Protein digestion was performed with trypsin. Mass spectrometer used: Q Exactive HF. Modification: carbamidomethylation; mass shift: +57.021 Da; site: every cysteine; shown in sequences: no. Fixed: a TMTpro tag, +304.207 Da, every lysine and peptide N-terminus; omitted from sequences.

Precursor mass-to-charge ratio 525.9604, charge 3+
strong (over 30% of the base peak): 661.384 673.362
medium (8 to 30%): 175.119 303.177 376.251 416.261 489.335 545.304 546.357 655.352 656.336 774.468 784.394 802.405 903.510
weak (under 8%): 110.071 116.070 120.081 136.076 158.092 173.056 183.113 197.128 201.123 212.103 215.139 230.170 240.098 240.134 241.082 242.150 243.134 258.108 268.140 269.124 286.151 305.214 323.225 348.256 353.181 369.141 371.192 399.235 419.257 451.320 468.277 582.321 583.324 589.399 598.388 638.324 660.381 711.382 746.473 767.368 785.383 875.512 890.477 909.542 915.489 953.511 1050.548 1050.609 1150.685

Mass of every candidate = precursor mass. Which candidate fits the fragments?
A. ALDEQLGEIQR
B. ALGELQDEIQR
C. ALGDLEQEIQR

ALGDLEQEIQR (C).

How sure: very high, 99%
Peaks accounted for:
158.092	y1-NH3
173.056	internal-GD
175.119	y1
215.139	internal-LE-CO
240.098	internal-EQ-H2O
242.150	internal-IQ
243.134	internal-LE
258.108	internal-EQ
286.151	y2-NH3
303.177	y2
305.214	whole tag
348.256	a1
353.181	internal-LEQ-H2O
371.192	internal-LEQ
376.251	b1
399.235	y3-NH3
416.261	y3
489.335	b2
545.304	y4
546.357	b3
655.352	y5-H2O
656.336	y5-NH3
661.384	b4
673.362	y5
746.473	a5
774.468	b5
784.394	y6-H2O
785.383	y6-NH3
802.405	y6
875.512	a6
903.510	b6
915.489	y7